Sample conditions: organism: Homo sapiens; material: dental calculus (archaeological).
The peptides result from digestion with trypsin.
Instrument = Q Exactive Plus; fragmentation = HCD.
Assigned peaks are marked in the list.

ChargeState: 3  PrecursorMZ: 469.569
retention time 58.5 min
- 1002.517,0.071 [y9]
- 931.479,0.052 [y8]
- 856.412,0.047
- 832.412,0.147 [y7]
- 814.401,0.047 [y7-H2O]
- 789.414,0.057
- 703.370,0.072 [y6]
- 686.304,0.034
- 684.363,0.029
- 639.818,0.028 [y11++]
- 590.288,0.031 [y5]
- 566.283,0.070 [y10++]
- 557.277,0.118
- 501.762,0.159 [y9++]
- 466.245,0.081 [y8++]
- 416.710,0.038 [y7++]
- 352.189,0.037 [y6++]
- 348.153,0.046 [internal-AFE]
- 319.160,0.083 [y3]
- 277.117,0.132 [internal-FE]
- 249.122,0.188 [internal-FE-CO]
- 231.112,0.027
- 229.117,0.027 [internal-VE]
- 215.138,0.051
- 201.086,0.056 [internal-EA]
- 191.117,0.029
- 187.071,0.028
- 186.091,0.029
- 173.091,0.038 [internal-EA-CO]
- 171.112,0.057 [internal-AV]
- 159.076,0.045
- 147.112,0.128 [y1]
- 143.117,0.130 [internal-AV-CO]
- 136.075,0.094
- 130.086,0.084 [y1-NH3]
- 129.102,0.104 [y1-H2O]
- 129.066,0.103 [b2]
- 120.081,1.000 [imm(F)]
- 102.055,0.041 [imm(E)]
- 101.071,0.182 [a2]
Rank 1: GAFEAVELRDGDK [0.99]
Theoretical neutral mass: 1405.6838 Da
Share of listed intensity explained: 85%
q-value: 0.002
Stretches of unproven order: G1-A2, R9-D10, G11-D12